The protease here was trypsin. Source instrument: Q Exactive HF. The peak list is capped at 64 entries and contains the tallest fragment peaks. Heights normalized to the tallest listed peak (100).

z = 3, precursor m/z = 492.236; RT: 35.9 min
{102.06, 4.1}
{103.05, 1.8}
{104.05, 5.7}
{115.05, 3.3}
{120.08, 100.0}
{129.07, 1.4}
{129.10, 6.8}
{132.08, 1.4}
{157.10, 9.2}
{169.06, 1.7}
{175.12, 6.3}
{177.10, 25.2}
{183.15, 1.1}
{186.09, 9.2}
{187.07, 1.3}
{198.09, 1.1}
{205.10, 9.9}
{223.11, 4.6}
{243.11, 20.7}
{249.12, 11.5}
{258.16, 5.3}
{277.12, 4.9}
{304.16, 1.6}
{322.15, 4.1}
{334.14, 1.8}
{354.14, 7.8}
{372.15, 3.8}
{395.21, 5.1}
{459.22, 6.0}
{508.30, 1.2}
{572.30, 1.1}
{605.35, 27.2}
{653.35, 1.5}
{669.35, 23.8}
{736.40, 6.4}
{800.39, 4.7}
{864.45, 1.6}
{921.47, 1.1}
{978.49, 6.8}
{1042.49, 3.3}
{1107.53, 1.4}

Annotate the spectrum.
y1 (175.12), y2 (322.15), y3 (459.22), y4 (572.30), y5 (669.35), y6 (800.39), y9 (1042.49), b2 (157.10), b3 (304.16), y2-64 (258.16), y3-64 (395.21), y4-64 (508.30), y5-64 (605.35), y6-64 (736.40), y7-64 (864.45), y8-64 (921.47), y9-64 (978.49), y10-64 (1107.53), a2 (129.10), int GG (115.05), int EG-18 (169.06), int GF-28 (177.10), int GQ (186.09), int EG (187.07), int GF (205.10), int GGQ (243.11), int FE-28 (249.12), int FE (277.12), int GFE (334.14), int EGGQ (372.15), immonium E (102.06), immonium M (104.05), immonium F (120.08)

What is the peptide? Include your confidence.
VGFEGGQMPLHM[Oxidation]R (confidence 0.99)

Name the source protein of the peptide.
Large ribosomal subunit protein uL15 (rplO, A0A2T7WQU0, Microbacterium testaceum), residues 80 to 92 (other genes whose proteins hold it: 1).

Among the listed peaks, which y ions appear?
y1, y2, y3, y4, y5, y6 and y9.

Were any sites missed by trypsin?
No.